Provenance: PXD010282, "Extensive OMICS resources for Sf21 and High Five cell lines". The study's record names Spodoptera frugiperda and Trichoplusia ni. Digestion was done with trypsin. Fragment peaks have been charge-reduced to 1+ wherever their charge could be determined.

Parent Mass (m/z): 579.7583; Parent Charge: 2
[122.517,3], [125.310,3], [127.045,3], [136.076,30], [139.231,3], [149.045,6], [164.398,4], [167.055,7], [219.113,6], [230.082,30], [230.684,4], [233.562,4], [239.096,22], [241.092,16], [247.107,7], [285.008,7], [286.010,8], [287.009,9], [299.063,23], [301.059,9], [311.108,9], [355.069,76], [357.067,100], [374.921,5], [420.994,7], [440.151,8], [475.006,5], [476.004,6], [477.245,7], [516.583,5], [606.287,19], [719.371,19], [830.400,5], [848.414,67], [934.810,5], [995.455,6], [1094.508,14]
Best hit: YM(ox)ELEQSSR 99%
Chemical formula: C47H75N13O19S
Theoretical neutral mass: 1157.5023 Da
Mass error: -0.2 ppm
Bonds covered: 5 of 8
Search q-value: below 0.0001
From protein: 60 kDa SS-A/Ro ribonucleoprotein homolog (LOC113494479, A0A7E5VK22)
Residues: 541-549
Species: Trichoplusia ni
Observed mass: 1157.502 Da
Order taken from the database: Q6-R9
Peak labels: 136.08 (imm Y), 247.11 (b2-CH4SO), 311.11 (b2), 440.15 (b3), 477.25 (y4), 606.29 (y5), 719.37 (y6), 830.40 (y7-H2O), 848.41 (y7), 995.46 (y8)